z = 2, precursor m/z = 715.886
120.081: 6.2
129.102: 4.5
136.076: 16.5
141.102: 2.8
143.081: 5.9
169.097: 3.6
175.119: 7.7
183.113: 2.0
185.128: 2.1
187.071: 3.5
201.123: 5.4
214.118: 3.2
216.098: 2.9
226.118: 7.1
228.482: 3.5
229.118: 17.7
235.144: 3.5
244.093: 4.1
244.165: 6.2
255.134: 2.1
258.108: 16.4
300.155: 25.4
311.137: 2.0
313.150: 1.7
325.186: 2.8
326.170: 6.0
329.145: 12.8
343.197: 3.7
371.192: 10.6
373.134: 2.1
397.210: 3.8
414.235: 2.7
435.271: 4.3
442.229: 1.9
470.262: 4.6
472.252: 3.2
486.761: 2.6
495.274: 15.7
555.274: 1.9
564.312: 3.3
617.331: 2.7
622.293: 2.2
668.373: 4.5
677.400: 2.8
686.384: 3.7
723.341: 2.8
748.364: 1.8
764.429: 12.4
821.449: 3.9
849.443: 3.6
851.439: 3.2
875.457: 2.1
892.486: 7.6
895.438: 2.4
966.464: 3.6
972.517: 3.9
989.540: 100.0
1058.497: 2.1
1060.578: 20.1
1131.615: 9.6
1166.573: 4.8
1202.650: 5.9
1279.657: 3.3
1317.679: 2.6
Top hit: LDAAAPQSLEFLR
P(correct): 99%
Modifications: none; Molecular formula: C64H103N17O20; Calculated mass: 1429.7565 Da; Backbone bonds with an ion: 11 of 12; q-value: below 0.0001; From protein: FLYWCH-type zinc finger-containing protein 1 (FLYWCH1, Q4VC44); Protein's organism: Homo sapiens; Measured neutral mass: 1429.757 Da
Matched peaks:
120.081 immonium F
141.102 internal-AP-CO
143.081 internal-AA
169.097 internal-AP
175.119 y1+
187.071 internal-DA
201.123 a2+
214.118 internal-AAA
216.098 internal-QS
226.118 internal-PQ
229.118 b2+
258.108 internal-DAA
300.155 b3+
313.150 internal-PQS
329.145 internal-DAAA
343.197 a4+
371.192 b4+
414.235 a5+
435.271 y3+
442.229 b5+
486.761 y8-NH3++
495.274 y8++
555.274 internal-PQSLE
564.312 y4+
677.400 y5+
764.429 y6+
849.443 b9-H2O+
875.457 y7-NH3+
892.486 y7+
972.517 y8-NH3+
989.540 y8+
1060.578 y9+
1131.615 y10+
1202.650 y11+
1317.679 y12+

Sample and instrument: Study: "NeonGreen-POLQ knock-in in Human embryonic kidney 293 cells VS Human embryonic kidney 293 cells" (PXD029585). The specimen is from Homo sapiens. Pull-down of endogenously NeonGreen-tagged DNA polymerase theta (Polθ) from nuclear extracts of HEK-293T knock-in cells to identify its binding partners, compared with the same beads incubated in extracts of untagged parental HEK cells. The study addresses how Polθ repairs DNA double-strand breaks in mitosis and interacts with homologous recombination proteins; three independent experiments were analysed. Recorded for this sample: strain: HEK-293T; material: nuclear extract; extract: mNeonGreen-Trap immunoprecipitation. The digest was prepared with trypsin. Spectra from Orbitrap Exploris 480, fragmentation method HCD.